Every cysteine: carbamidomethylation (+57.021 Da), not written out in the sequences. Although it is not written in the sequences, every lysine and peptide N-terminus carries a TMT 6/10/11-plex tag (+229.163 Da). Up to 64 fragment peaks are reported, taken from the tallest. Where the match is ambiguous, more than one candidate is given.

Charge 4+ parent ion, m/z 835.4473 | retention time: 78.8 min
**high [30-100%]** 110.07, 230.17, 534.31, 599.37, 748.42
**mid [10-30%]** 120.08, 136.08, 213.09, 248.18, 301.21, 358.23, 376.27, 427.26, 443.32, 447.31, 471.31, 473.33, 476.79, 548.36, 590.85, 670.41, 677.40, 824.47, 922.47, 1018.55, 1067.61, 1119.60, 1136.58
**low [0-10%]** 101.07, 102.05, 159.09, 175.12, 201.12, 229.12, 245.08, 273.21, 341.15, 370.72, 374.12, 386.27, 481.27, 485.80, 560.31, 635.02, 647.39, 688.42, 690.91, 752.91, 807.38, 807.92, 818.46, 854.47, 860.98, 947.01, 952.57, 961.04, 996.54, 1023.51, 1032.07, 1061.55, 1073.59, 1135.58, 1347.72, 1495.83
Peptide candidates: {"RPQELVN[+0.9840]LLSDPDQGVEVTGHFETAK": "high, 99%"}
Modified residues: deamidation on N7 | Elemental formula: C141[13C]8H238N36[15N]2O48 | Share of listed intensity explained: 66% | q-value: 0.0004 | Protein: Inter-alpha-trypsin inhibitor heavy chain H4 (ITIH4, Q3T052)
Fragment ions:
534.31 b7++
230.17 cleaved tag
748.42 b11++
110.07 immonium H
824.47 y5
376.27 y1
677.40 y4
922.47 y15++
590.85 b8++
548.36 y3
476.79 b6++
120.08 immonium F
213.09 internal DP
1119.60 y8
1136.58 y19++
1018.55 y7
1067.61 b7
427.26 b5++
447.31 y2
386.27 b1
647.39 b9++
854.47 b13++
481.27 y6++
201.12 internal LS
101.07 immonium Q
807.92 y13-NH3++
1347.72 y10
341.15 internal PDQ
102.05 immonium E
952.57 b6
996.54 b16++
370.72 b4++
947.01 b15++
1495.83 b11
690.91 b10++
560.31 y8++
229.12 internal N[+0.9840]L
1023.51 y17++

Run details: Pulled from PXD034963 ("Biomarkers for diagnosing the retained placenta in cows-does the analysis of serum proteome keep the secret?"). Source organism: Bos taurus. The study asked whether the serum proteome of dairy cows reveals biomarkers of retained placenta. Serum collected 12-24 h after calving from 9 cows with retained placenta and 6 with physiologic puerperium was compared by TMT-labelled LC-MS/MS, with each run holding five samples plus a pooled internal standard. Peptides were generated by digestion with trypsin. Instrument: Q Exactive.